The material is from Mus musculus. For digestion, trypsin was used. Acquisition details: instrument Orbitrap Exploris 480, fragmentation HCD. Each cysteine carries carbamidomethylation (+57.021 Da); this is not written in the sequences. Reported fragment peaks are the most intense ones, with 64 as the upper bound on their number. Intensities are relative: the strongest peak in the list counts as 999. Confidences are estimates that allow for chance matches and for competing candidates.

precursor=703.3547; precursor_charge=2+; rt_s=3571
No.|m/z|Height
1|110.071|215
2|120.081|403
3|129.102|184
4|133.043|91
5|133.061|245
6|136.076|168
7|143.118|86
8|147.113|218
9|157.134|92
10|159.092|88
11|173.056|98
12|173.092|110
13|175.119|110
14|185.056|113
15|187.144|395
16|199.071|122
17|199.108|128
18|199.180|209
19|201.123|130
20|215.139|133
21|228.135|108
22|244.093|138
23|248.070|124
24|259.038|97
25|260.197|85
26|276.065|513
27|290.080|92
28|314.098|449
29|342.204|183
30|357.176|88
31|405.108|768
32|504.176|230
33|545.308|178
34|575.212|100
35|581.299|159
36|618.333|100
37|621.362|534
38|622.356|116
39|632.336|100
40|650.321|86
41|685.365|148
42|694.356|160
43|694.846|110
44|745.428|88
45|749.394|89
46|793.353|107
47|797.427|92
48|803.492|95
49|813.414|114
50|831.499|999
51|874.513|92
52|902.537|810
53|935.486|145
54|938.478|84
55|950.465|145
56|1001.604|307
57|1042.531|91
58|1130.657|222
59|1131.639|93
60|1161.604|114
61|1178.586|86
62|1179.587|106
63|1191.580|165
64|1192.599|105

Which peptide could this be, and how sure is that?
DCEVAPLPTIYK
Confidence: 0.98

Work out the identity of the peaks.
147.113	y1 +K
621.362	y5
831.499	y7 +PL
902.537	y8 +A
1001.604	y9 +V
1130.657	y10 +E
276.065	b2 +DC
405.108	b3 +E
504.176	b4 +V
575.212	b5 +A
129.102	y1-H2O
248.070	a2
694.356	precursor-H2O++
694.846	precursor-NH3++
187.144	int. TI-CO
199.108	int. PT
215.139	int. TI
290.080	int. CE
133.043	immonium C(cam)
136.076	immonium Y